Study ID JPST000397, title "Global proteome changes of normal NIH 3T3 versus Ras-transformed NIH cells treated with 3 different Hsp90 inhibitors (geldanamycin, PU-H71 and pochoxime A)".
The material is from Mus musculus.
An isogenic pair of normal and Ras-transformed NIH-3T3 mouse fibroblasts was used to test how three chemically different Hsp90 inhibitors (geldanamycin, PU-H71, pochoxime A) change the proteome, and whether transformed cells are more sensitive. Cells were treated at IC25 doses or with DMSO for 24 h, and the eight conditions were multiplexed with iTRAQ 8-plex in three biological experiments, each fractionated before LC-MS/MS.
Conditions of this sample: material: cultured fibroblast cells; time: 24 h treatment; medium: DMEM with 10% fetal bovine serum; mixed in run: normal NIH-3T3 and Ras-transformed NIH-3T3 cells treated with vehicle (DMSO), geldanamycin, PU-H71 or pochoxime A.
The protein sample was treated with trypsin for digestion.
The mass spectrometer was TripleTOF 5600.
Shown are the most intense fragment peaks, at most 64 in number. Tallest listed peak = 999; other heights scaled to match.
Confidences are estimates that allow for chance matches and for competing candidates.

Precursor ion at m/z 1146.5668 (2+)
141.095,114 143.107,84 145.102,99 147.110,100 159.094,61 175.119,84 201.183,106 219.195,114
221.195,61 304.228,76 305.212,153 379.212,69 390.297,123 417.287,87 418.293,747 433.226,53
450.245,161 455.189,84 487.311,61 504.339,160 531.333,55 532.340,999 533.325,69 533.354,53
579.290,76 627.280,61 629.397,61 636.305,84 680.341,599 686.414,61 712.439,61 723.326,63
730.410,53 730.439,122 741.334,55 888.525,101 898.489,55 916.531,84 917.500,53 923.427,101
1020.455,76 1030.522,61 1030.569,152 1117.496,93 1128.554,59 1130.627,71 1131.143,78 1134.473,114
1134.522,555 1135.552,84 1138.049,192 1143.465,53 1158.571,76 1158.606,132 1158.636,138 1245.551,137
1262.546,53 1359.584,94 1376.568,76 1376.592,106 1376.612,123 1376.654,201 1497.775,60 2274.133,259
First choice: [iTRAQ8plex]-LNPTWNQPNQDTEAGFR 0.99
Mods: an iTRAQ 8-plex tag on the N-terminus | Chemical formula: C93[13C]7H150N29[15N]O32 | Monoisotopic mass: 2291.1238 Da | Matched intensity: 66% | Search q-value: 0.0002 | Protein: MYG1 exonuclease (Myg1, Q9JK81) | Residues: 201-217 | Taxon: Mus musculus | Measured neutral mass: 2291.119 Da | Stretches of unproven order: P8-N9, G15-F16
Annotation:
159.094  Imm-W
175.119  y1
305.212  intact tag
379.212  y3
390.297  a1
418.293  b1
433.226  y4-NH3
450.245  y4
455.189  internal PNQD
504.339  a2
532.340  b2
579.290  y5
629.397  b3
680.341  y6
712.439  b4-H2O
730.439  b4
888.525  a5
916.531  b5
923.427  y8
1020.455  y9-NH3
1030.569  b6
1117.496  y10-NH3
1130.627  a7
1134.522  y10
1138.049  parent-NH3 2+
1158.606  b7
1245.551  y11-NH3
1359.584  y12-NH3
1376.612  y12
1497.775  b10